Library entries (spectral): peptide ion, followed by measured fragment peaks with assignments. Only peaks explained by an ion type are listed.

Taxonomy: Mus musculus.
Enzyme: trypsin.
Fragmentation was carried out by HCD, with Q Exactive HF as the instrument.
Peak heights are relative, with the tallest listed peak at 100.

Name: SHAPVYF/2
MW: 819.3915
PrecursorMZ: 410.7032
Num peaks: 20
120.081 98 imm. F
136.076 100 imm. Y
141.102 3 internal-AP-CO
166.086 38 y1
169.097 3 internal-AP
169.133 9 internal-PV-CO
197.103 2 a2
197.129 8 internal-PV
207.088 2 b2-H2O
209.103 4 internal-HA
225.098 33 b2
268.165 3 internal-APV
278.125 6 b3-H2O
296.135 41 b3
329.150 4 y2
360.194 2 internal-PVY
393.188 2 b4
464.262 5 a5
474.250 2 b5-H2O
492.256 17 b5
P(correct): 0.85